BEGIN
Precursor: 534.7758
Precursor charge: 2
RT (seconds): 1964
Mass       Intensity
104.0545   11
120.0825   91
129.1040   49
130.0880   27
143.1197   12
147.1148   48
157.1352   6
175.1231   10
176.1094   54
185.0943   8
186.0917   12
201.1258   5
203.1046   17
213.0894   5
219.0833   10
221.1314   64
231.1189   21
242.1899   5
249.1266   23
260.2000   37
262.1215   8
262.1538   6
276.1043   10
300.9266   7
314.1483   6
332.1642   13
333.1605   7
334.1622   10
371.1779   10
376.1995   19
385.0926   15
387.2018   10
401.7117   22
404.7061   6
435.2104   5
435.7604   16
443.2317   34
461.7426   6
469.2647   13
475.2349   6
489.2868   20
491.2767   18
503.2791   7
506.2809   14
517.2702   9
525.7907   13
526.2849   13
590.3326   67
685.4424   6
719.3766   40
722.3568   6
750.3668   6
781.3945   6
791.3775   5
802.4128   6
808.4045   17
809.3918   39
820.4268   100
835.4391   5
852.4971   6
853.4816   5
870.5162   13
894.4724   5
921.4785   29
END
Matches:
#1 FTTETINSR [near certain]
PTMs: none
Chemical formula: C45H73N13O17
Error: +11.5 ppm
Species: Leuconostoc gelidum
Peak annotations:
ion	m/z
y7	820.4268
F immonium	120.0825
y5	590.3326
a2	221.1314
y6	719.3766
y8	921.4785
b2	249.1266
y7-H2O 2+	401.7117
b2-H2O	231.1189
y4	489.2868
y3	376.1995
TT internal	203.1046
b3-H2O	332.1642
y1	175.1231
TT-H2O internal	185.0943
y7-H2O	802.4128
y2	262.1538

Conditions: Sample details: material: bacterial cells; medium: meat simulation medium; time: exponential growth phase. The protease here was trypsin. Which instrument and fragmentation? Q Exactive HF-X and HCD.